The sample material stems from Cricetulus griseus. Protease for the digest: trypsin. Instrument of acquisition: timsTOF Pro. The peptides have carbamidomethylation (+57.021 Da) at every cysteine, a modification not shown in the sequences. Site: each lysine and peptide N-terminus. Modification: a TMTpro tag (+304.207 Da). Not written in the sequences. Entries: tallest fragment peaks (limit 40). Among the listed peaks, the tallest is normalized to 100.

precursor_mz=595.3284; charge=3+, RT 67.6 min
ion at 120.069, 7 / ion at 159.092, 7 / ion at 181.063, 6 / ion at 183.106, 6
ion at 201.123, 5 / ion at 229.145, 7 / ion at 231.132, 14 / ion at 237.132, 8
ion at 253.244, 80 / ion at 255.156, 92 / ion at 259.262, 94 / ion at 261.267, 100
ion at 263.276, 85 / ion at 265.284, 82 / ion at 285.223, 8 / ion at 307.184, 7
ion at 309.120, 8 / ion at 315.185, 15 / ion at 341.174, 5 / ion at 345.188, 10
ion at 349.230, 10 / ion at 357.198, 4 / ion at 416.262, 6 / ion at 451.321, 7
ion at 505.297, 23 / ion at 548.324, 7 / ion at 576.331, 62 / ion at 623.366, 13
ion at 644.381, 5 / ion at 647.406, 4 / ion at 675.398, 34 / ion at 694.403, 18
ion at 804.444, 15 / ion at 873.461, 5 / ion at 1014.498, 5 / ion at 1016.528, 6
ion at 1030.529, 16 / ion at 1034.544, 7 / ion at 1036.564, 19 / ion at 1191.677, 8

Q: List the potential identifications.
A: AEAVESAQAGDK 0.99

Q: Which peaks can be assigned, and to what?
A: 451.321 -> y1+, 623.366 -> y3+, 694.403 -> y4+, 505.297 -> b2+, 576.331 -> b3+, 675.398 -> b4+, 804.444 -> b5+, 873.461 -> b6-H2O+, 647.406 -> a4+